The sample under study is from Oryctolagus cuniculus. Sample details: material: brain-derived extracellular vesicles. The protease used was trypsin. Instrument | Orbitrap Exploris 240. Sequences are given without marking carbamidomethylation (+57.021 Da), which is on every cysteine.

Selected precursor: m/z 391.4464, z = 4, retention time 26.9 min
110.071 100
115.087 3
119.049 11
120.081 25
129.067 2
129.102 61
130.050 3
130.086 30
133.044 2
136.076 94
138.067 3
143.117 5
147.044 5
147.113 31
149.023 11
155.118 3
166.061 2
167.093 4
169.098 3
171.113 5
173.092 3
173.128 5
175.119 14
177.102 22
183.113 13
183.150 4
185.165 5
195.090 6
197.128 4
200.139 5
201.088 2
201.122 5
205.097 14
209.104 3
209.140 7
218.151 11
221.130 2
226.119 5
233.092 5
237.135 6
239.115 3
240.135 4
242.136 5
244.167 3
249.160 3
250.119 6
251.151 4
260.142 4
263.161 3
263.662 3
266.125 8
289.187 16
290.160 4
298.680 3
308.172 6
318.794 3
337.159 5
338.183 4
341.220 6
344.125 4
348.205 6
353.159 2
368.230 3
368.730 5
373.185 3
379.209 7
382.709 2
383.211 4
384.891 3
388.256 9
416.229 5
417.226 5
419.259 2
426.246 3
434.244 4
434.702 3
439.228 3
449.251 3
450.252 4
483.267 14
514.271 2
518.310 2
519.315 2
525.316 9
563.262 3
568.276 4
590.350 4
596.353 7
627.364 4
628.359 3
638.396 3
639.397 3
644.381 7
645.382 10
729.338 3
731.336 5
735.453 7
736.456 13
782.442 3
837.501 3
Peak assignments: immonium H = 110.071 | immonium Y = 136.076 | y1-18 = 129.102 | y1 = 147.113 | y1-17 = 130.086 | y3 = 289.187 | y5 = 483.267 | y2 = 218.151 | internal GHA = 266.125 | y6 = 596.353 | internal LGHA = 379.209 | internal LGH = 308.172 | y2-17 = 201.122 | y5^2+ = 242.136 | internal GHAA = 337.159 | y2-18 = 200.139 | b2 = 260.142 | y6^2+ = 298.680 | y4 = 426.246
Best candidate: MKETAENYLGHAAK
Confidence: 0.99
Mods: none
Chemical formula: C67H107N19O22S
Mass error: +0.4 ppm
Bond coverage: 7 of 13
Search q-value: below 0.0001
Organism: Oryctolagus cuniculus
Precursor neutral mass: 1561.756 Da
Apparently also in the isolation window: KGFTPLHVAAK, 3+, precursor 390.23. Ions: y4 = 388.256 | y5 = 525.316 | y6 = 638.396 | b6 = 644.381 | y7 = 735.453